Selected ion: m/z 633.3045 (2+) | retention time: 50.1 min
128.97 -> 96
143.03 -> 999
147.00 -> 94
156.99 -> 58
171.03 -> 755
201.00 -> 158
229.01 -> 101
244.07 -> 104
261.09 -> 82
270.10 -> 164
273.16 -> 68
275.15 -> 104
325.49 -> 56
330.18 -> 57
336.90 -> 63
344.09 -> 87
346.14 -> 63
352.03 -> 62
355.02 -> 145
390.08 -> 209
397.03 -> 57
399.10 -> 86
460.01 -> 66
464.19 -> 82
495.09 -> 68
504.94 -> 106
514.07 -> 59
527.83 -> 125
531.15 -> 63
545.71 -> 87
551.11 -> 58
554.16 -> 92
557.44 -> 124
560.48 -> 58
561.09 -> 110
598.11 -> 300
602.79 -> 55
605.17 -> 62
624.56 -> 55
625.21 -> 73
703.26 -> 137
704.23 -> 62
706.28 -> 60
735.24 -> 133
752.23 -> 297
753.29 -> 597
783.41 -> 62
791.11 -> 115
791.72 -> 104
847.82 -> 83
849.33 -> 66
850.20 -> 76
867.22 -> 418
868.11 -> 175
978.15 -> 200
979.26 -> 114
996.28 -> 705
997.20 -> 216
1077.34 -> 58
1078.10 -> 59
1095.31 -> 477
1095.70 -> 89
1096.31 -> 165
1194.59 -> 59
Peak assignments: y1 at 147.00; y2 at 261.09; y3 at 390.08; y6 at 752.23; y7 at 867.22; y8 at 996.28; y9 at 1095.31; y10 at 1194.59; y10^2 at 598.11; b2 at 171.03; b3 at 270.10; b4 at 399.10; b5 at 514.07; y1-H2O at 128.97; y2-NH3 at 244.07; y6-NH3 at 735.24; y7-H2O at 849.33; y7-NH3 at 850.20; y9-H2O at 1077.34; b6-NH3 at 625.21; a2 at 143.03; y7 iso1 at 868.11; y8 iso1 at 997.20
Matches:
1. AVVEDQSFENK 0.99
Theoretical neutral mass: 1264.5935 Da
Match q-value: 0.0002
Source protein: CBS domain-containing protein (H16_A1314, Q0KC17)
Residues: 123-133
Species: Cupriavidus necator
Precursor neutral mass: 1264.594 Da
Stretches of unproven order: Q6-F8

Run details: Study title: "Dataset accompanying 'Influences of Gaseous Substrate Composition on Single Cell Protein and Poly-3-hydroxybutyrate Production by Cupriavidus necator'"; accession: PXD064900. Derived from Cupriavidus necator H16. The sample: strain: H16 (ATCC 17699); material: cell pellet; medium: defined minimal medium DSM 55 modified. The peptides result from digestion with trypsin. Instrument | Orbitrap Fusion Lumos. The fragment scans are low resolution (about ±0.5 m/z).